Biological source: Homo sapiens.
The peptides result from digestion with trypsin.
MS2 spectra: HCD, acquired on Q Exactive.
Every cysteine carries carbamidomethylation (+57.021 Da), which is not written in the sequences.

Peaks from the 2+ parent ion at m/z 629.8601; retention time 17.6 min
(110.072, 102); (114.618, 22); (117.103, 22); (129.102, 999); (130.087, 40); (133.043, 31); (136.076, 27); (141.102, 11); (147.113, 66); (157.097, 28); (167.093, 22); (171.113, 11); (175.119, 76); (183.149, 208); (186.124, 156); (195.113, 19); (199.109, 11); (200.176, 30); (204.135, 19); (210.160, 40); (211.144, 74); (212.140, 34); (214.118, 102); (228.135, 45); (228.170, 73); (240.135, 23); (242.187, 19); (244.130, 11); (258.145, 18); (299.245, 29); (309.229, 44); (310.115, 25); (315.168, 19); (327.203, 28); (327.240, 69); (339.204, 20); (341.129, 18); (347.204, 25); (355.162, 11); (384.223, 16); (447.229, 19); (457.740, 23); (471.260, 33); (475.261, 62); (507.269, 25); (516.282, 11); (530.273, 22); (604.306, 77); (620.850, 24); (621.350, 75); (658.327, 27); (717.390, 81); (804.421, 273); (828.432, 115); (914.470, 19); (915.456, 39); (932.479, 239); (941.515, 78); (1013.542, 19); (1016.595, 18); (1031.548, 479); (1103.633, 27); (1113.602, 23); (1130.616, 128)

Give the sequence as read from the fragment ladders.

Taking the precursor at m/z 629.8601 with its charge of 2+, we get a neutral mass of 1257.706 Da.

From a start of water plus a proton (19.018), the y ions read from the C-terminal end:
y1 175.119: +156.101 = R
y3 347.204: +172.085 = a gap that could be A + T
y4 475.261: +128.057 = Q
y5 604.306: +129.045 = E
y6 717.390: +113.084 = L/I
y7 804.421: +87.031 = S
y8 932.479: +128.058 = Q
y9 1031.548: +99.069 = V
y10 1130.616: +99.068 = V
Last y ion to whole peptide (MH+): 128.10 = K

The b series goes from the N-terminus, and its starting value is a proton (1.007):
b2 228.170: +227.163 = a gap that could be K + V
b3 327.240: +99.070 = V

Putting the steps together: KVVQSLEQ<gap 172.085>R. This is not a full sequence. Mass does not tell L from I, so L stands for either.

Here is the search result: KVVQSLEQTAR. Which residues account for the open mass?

TA weighs 172.085, for the gap of 172.085.
Its calculated mass is 1257.704 Da, and the precursor gives 1257.706.

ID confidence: 0.99
Fragment matches: 175.119 = y1, 200.176 = a2, 210.160 = b2-H2O, 211.144 = b2-NH3, 228.135 = int VQ, 228.170 = b2, 299.245 = a3, 309.229 = b3-H2O, 315.168 = int VQS, 327.203 = int VVQ, 327.240 = b3, 347.204 = y3, 457.740 = y8-H2O++, 475.261 = y4, 507.269 = y9-H2O++, 516.282 = y9++, 604.306 = y5, 620.850 = precursor-H2O++, 621.350 = precursor-NH3++, 717.390 = y6, 804.421 = y7, 914.470 = y8-H2O, 915.456 = y8-NH3, 932.479 = y8, 1013.542 = y9-H2O, 1031.548 = y9, 1130.616 = y10